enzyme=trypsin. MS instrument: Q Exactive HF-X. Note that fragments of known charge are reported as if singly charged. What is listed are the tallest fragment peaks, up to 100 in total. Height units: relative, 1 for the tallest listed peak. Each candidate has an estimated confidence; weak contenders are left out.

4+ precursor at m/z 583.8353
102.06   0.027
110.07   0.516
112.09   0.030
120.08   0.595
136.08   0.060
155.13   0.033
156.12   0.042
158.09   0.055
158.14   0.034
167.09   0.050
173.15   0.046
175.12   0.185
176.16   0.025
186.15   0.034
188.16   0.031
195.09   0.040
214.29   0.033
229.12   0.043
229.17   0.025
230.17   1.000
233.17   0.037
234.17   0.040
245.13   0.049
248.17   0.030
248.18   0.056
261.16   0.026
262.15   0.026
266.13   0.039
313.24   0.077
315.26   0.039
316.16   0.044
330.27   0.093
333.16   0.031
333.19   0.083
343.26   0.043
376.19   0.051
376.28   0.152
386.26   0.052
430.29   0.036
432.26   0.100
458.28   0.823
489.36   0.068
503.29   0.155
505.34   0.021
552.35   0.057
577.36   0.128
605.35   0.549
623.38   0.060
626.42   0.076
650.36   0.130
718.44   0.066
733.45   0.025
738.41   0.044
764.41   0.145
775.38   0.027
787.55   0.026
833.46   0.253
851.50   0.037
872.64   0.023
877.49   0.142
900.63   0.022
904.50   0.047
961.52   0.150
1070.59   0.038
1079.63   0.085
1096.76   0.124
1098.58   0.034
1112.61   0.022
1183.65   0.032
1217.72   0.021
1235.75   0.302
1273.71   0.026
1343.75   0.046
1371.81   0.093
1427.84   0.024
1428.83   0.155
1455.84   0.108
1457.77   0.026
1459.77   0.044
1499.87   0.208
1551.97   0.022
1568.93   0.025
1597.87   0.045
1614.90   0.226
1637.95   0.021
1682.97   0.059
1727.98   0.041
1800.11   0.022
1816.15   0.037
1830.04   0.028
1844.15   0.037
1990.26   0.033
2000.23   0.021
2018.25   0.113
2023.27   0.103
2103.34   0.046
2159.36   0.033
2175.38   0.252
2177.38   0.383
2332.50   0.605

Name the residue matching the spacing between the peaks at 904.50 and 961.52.
That is a gap of 57.02, so it matches glycine (G) (residue mass 57.02).

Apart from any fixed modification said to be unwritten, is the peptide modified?
Yes. To be listed: a TMT 6/10/11-plex tag on the N-terminus, succinylation on K1 and a TMT 6/10/11-plex tag on K8.

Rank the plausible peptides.
(+229.16)-K(+100.02)FLDAGHK(+229.16)LNFAVASR
Confidence in the match: high, 90%

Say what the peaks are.
110.07 (imm. H), 112.09 (imm. R-NH3), 120.08 (imm. F), 158.09 (y1-NH3), 167.09 (GH-CO internal), 175.12 (y1), 195.09 (GH internal), 229.12 (LD internal), 230.17 (tag ion), 233.17 (FL-CO internal), 245.13 (y2-NH3), 261.16 (FL internal), 262.15 (y2), 266.13 (AGH internal), 316.16 (y3-NH3), 333.16 (NFA internal), 333.19 (y3), 376.19 (FLD internal), 430.29 (a1), 432.26 (y4), 458.28 (b1), 503.29 (y5), 552.35 (GHK(+229.16) internal), 577.36 (a2), 605.35 (b2), 623.38 (AGHK(+229.16) internal), 650.36 (y6), 718.44 (b3), 764.41 (y7), 833.46 (b4), 877.49 (y8), 904.50 (b5), 961.52 (b6), 1070.59 (a7), 1098.58 (b7), 1217.72 (y9-NH3), 1371.81 (y10), 1427.84 (a8), 1428.83 (y11), 1455.84 (b8), 1499.87 (y12), 1568.93 (b9), 1597.87 (y13-NH3), 1614.90 (y13), 1682.97 (b10), 1727.98 (y14), 1830.04 (b11)

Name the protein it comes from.
Protein disulfide-isomerase A3 (PDIA3, P30101), residues 289 to 304.

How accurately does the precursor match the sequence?
Theoretical m/z 583.8349; mass error +0.7 ppm.

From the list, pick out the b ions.
b1, b2, b3, b4, b5, b6, b7, b8, b9, b10 and b11.